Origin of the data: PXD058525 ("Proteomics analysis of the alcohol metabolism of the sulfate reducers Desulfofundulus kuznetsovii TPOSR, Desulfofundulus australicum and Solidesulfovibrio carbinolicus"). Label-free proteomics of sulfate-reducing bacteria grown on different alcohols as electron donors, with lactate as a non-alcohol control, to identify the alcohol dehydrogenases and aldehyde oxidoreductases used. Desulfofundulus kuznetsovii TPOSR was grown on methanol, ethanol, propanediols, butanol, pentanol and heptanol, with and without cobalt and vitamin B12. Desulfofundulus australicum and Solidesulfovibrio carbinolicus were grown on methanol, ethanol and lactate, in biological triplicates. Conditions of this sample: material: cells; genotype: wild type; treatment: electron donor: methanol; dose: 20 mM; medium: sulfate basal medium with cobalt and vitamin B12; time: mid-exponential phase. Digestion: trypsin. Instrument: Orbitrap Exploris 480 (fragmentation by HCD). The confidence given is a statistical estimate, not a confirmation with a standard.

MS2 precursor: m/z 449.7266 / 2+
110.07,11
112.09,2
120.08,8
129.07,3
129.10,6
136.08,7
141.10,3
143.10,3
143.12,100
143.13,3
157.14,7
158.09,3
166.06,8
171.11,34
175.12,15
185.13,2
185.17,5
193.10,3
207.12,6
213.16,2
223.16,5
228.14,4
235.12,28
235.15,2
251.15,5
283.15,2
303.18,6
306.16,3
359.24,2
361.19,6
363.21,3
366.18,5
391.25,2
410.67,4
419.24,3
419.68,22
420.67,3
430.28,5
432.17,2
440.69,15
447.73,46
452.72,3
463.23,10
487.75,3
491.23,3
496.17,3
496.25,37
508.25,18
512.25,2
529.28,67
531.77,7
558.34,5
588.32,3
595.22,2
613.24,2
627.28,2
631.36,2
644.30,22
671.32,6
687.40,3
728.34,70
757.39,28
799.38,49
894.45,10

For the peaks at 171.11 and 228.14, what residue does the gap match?
Taking the difference yields 57.03, in agreement with glycine (G), residue mass 57.02.

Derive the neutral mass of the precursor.
Result 897.439 Da; calc: (m/z − 1.00728) × 2.

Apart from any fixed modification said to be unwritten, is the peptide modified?
No, there is none to report.

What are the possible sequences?
VAGYFGER (prob. 99%)

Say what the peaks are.
112.09	immonium R-NH3
120.08	immonium F
129.07	internal-AG
136.08	immonium Y
143.12	a2
158.09	y1-NH3
171.11	b2
175.12	y1
228.14	b3
361.19	y3
491.23	y4-NH3
508.25	y4
671.32	y5
728.34	y6
799.38	y7
Likely also present: AVIAPHIDPEAGR/3 at m/z 449.25, with y3 303.18, y5 529.28, y6 644.30, y7 757.39, y8 894.45